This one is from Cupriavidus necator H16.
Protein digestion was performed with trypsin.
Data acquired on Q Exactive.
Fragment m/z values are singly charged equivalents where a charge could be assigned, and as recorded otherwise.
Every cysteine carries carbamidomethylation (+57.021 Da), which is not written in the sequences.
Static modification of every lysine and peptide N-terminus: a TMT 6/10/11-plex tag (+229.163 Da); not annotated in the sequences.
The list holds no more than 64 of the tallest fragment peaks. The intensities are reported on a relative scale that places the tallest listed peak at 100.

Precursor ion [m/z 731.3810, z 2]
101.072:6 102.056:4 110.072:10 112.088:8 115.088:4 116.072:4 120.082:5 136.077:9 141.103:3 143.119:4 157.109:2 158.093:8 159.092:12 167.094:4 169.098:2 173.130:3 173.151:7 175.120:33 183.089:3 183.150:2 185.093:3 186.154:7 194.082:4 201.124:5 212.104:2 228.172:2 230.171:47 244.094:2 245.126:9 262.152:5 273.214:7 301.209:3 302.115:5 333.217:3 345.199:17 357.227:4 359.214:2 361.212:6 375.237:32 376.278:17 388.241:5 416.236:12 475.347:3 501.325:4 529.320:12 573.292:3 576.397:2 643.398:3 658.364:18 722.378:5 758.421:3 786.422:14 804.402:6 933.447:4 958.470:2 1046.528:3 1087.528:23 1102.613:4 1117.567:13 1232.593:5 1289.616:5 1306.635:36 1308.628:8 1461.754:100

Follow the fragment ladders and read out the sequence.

The precursor is at m/z 731.3810, its charge is 2+, and its neutral mass is 1460.747 Da.

Stepping through the y ions from the C-terminus, beginning from water plus a proton (19.018):
y1 175.120: +156.102 = R
y2 262.152: +87.032 = S
y3 375.237: +113.085 = L/I
y? 804.402: +429.165 = residues not identified by this step
y? 933.447: +129.045 = E
y? 1046.528: +113.081 = L/I
y? 1117.567: +71.039 = A
How far from the last y ion to MH+? 344.19 = D with the terminal +229.16

The b ladder begins at 1.007 (a proton) and is read from the N-terminus:
b1 345.199: +344.192 = D with the terminal +229.16
b2 416.236: +71.037 = A
b3 529.320: +113.084 = L/I
b4 658.364: +129.044 = E
b5 786.422: +128.058 = Q
b7 1087.528: +301.106 = a gap, perhaps D + W
Final b -> MH+ less water: 356.22 = residues not identified by this step

The steps fix DALEQ(301.106 Da)LSR, where a mass stands for residues that they leave open. L stands for leucine or isoleucine, which have the same mass.

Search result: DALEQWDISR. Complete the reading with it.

301.106 Da is WD, whose residues add up to 301.106.
Total: 1460.746 Da calculated, 1460.747 Da from the precursor.

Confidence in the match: 99%
Peak identities: 101.072 imm. Q | 102.056 imm. E | 112.088 imm. R-17 | 157.109 y1-18 | 158.093 y1-17 | 159.092 imm. W | 175.120 y1 | 230.171 whole tag | 245.126 y2-17 | 262.152 y2 | 345.199 b1 | 357.227 y3-18 | 375.237 y3 | 388.241 a2 | 416.236 b2 | 501.325 a3 | 529.320 b3 | 658.364 b4 | 722.378 parent-18^2 | 786.422 b5 | 804.402 y6 | 933.447 y7 | 1046.528 y8 | 1087.528 b7 | 1117.567 y9 | 1461.754 parent